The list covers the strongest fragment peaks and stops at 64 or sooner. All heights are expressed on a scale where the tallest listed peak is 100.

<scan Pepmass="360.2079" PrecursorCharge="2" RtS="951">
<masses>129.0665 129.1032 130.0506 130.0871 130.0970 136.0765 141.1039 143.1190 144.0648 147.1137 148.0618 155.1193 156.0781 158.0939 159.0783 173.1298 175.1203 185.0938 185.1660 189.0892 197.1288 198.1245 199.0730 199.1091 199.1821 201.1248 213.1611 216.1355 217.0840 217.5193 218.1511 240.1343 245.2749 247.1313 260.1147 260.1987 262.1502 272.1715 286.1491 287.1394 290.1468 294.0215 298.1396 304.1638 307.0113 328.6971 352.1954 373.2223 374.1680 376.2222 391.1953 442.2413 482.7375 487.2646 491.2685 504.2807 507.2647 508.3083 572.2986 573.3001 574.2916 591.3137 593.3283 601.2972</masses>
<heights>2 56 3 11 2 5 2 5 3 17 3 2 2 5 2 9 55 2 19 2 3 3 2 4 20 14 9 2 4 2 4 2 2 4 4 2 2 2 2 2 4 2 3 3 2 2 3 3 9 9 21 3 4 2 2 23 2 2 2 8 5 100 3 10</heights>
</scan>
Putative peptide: KSQASAK (prob. 98%)
Error: +5.4 ppm
Intensity explained: 51%
Cleavages seen: 5 of 6
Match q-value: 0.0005
Species: Homo sapiens
Cleavage: one end was not made by the enzyme
Ions assigned:
  129.1032 y1-H2O
  130.0871 y1-NH3
  147.1137 y1
  198.1245 b2-H2O
  199.1091 b2-NH3
  201.1248 y2-NH3
  216.1355 b2
  218.1511 y2
  287.1394 internal SQA
  374.1680 internal SQAS
  376.2222 y4
  504.2807 y5
  573.3001 b6
  574.2916 y6-NH3
  591.3137 y6

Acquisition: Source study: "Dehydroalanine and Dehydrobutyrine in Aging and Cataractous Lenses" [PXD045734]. The origin of the sample is Homo sapiens. The digestion used trypsin. The fragmentation method was HCD, and the measurements were made on Q Exactive.